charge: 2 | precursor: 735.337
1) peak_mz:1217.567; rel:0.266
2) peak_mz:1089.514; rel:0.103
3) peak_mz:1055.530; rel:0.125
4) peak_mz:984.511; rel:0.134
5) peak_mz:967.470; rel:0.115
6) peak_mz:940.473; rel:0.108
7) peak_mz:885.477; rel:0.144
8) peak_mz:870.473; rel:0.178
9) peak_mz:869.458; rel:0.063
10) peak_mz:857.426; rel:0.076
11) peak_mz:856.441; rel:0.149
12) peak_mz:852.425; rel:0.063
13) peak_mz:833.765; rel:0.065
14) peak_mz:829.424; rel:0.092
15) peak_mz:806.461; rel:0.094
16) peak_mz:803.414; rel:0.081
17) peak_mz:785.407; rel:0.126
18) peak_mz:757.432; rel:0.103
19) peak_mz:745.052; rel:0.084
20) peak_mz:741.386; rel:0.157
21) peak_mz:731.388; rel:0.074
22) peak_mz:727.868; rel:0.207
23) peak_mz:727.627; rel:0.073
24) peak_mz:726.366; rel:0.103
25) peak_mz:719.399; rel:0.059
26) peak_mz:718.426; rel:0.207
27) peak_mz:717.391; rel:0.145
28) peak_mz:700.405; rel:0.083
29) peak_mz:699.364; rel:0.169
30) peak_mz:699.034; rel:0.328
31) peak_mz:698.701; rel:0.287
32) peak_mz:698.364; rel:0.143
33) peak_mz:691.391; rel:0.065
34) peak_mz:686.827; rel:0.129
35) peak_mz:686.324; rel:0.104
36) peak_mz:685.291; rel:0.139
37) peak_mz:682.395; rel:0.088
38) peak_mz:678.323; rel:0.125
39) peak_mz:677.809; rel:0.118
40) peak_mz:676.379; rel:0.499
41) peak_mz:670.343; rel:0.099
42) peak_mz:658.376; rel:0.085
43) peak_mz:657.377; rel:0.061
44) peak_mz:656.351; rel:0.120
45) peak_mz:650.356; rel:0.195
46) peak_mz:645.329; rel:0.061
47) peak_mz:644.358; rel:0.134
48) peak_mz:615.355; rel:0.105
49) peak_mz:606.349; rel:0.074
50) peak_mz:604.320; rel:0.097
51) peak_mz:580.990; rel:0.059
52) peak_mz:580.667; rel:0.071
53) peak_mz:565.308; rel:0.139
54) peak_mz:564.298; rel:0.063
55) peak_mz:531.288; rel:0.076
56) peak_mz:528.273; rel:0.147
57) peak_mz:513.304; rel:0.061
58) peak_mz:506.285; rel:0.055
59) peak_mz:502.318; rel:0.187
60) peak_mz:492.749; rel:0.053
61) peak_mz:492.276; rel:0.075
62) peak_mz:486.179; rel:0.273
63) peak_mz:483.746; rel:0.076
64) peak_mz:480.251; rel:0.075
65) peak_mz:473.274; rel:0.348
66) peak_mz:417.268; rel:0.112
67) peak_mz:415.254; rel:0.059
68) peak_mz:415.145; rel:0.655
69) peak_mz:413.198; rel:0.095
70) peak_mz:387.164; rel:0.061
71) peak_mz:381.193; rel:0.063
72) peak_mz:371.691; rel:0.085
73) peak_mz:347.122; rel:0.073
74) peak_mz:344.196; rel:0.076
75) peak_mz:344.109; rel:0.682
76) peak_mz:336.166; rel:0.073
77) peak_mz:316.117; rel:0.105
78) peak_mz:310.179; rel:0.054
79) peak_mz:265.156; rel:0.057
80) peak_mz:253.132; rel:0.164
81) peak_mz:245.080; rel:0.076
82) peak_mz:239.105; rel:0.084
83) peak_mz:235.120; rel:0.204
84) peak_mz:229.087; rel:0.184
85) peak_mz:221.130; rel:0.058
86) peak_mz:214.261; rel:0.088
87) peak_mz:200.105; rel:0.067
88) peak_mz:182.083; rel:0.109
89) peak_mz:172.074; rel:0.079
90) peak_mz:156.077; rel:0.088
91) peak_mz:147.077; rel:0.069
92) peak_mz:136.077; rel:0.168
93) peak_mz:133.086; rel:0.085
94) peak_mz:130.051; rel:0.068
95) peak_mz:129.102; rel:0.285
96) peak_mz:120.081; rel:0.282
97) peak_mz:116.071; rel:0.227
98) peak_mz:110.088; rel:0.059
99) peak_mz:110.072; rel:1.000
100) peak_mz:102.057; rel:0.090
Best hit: (ac)-GEDAAQAEKFQHP
Certainty: 0.99
Other contenders: none
Formula: C63H92N18O23 | Cleavages seen: 11 of 12 | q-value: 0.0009 | From protein: Caveolae-associated protein 2 (CAVIN2, O95810) | Location: 2-14 | Protein's organism: Homo sapiens
Annotation: 110.072 [immonium H]; 344.109 [b3]; 415.145 [b4]; 120.081 [immonium F]; 486.179 [b5]; 1217.567 [b11]; 116.071 [y1]; 235.120 [y2-H2O]; 229.087 [b2]; 253.132 [y2]; 856.441 [y7]; 528.273 [y4]; 685.291 [b7]; 984.511 [y8]; 785.407 [y6]; 678.323 [b12 2+ isotope]; 1055.530 [y9]; 656.351 [y5]; 677.809 [b12 2+]; 967.470 [y8-NH3]; 316.117 [a3]; 726.366 [parent-H2O 2+]; 1089.514 [b10]; 413.198 [FQH internal]; 102.057 [immonium E]; 483.746 [y8-H2O 2+]; 381.193 [y3]; 492.749 [y8 2+]

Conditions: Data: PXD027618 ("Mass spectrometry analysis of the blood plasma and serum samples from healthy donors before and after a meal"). The sample was taken from Homo sapiens. Sample conditions: material: blood serum; clinical group: healthy; extract: endogenous peptides (below 10 kDa ultrafiltrate, C18 desalted). Protease treatment was omitted before the peptides were measured. Recorded on Q Exactive HF.